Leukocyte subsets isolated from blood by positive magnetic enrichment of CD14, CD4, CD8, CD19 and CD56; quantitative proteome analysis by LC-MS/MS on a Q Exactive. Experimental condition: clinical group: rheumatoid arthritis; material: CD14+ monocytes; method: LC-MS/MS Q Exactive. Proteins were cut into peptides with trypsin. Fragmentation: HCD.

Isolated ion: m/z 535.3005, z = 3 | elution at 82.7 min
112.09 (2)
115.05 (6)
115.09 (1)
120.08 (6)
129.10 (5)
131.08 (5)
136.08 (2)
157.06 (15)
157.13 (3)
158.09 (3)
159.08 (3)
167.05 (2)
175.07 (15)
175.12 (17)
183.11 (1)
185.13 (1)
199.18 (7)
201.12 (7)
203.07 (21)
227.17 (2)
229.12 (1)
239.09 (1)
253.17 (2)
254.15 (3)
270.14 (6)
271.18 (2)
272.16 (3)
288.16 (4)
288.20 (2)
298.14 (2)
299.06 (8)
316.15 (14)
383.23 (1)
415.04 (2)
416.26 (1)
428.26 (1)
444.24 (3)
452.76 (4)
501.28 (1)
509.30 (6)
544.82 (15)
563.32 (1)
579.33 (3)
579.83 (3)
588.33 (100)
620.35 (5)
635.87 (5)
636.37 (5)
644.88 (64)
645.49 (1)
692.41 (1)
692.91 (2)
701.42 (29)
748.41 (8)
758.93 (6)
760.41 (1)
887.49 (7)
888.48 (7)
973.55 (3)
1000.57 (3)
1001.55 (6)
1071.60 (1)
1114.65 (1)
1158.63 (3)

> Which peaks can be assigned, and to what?
588.33 y10^2; 644.88 y11^2; 701.42 y12^2; 203.07 b2; 175.12 y1; 544.82 y9^2; 175.07 a2; 316.15 b3; 748.41 y6; 887.49 y7-NH3; 199.18 internal-LL-CO; 201.12 internal-LS; 509.30 y8^2; 758.93 y13^2; 120.08 immonium F; 636.37 y11-H2O^2 M+1; 131.08 internal-SA-CO; 620.35 y5; 635.87 y11-H2O^2; 452.76 y7^2; 288.16 a3; 254.15 internal-LSA-H2O; 1000.57 y8-NH3; 1158.63 y10-NH3; 158.09 y1-NH3; 579.83 y10-NH3^2; 159.08 internal-SA; 272.16 internal-LSA; 157.13 internal-AI-CO; 579.33 y10-H2O^2; 444.24 y7-NH3^2; 298.14 b3-H2O; 112.09 immonium R-NH3; 271.18 y2-NH3; 227.17 internal-LL; 288.20 y2; 692.91 y12-NH3^2; 428.26 internal-SAIR; 183.11 internal-LS-H2O; 1071.60 y9-NH3; 185.13 internal-AI; 692.41 y12-H2O^2; 416.26 y3; 563.32 y4; 229.12 internal-DL

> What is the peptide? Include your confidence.
SDLLSAIRQGFQLR
Estimated confidence: very strong